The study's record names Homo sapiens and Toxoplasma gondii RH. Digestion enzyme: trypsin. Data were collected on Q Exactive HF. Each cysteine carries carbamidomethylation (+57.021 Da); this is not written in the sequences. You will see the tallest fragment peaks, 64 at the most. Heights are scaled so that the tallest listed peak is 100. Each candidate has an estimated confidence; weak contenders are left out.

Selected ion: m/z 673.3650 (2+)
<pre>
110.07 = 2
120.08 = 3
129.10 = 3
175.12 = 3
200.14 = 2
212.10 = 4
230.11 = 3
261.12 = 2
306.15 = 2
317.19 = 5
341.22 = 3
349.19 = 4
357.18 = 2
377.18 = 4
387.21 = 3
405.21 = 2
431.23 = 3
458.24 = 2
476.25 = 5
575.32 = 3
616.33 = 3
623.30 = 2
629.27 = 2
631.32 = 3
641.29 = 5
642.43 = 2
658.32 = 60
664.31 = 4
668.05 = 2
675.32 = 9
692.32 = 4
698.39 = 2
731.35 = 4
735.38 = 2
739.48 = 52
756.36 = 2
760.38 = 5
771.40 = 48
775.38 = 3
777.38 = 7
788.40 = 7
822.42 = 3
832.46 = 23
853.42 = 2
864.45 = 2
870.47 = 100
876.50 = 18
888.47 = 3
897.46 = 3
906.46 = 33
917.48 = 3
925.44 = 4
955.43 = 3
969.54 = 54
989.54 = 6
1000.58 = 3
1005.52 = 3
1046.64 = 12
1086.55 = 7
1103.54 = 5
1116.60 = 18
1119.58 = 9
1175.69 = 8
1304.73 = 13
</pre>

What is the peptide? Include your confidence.
ASAFVVLPEDAAR
Estimated probability: 0.90

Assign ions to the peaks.
870.47 y8, 658.32 y6, 969.54 y9, 771.40 y7, 1116.60 y10, 641.29 y6-NH3, 476.25 b5, 317.19 y3, 212.10 b3-H2O, 377.18 b4, 349.19 a4, 175.12 y1, 230.11 b3, 575.32 b6, 120.08 imm(F), 306.15 internal SAF, 458.24 b5-H2O, 405.21 internal SAFV

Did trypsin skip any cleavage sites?
None.